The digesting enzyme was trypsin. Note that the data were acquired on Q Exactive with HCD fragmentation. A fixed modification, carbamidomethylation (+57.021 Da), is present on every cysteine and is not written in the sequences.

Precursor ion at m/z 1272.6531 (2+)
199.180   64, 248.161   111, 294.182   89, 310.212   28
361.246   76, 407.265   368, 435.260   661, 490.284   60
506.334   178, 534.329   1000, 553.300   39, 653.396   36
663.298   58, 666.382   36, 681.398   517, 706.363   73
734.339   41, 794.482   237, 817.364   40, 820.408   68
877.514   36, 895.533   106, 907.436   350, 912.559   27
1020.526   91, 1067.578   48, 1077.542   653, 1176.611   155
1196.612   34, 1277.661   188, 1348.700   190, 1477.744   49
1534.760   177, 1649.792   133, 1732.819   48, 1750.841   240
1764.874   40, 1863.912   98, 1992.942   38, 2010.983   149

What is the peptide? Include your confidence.
(-17.03)-QPIIVFLTDGEATVGISNSEEITK 99%

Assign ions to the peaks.
y2: 248.161
y3: 361.246
y4: 490.284
y6: 706.363
y7: 820.408
y8: 907.436
y9: 1020.526
y10: 1077.542
y11: 1176.611
y12: 1277.661
y13: 1348.700
y14: 1477.744
y15: 1534.760
y16: 1649.792
y17: 1750.841
y18: 1863.912
y19: 2010.983
b4: 435.260
b5: 534.329
b6: 681.398
b7: 794.482
b8: 895.533
b10: 1067.578
b11: 1196.612
y17-H2O: 1732.819
b8-H2O: 877.514
a3: 294.182
a4: 407.265
a5: 506.334

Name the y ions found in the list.
y2, y3, y4, y6, y7, y8, y9, y10, y11, y12, y13, y14, y15, y16, y17, y18 and y19.

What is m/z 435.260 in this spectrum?
m/z 435.260 is identified as b4, representing the first 4 residues (QPII), charge 1+.

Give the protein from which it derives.
Inter-alpha-trypsin inhibitor heavy chain H4-like (PSYICH_LOCUS14615, A0A9P0D959), residues 458 to 481.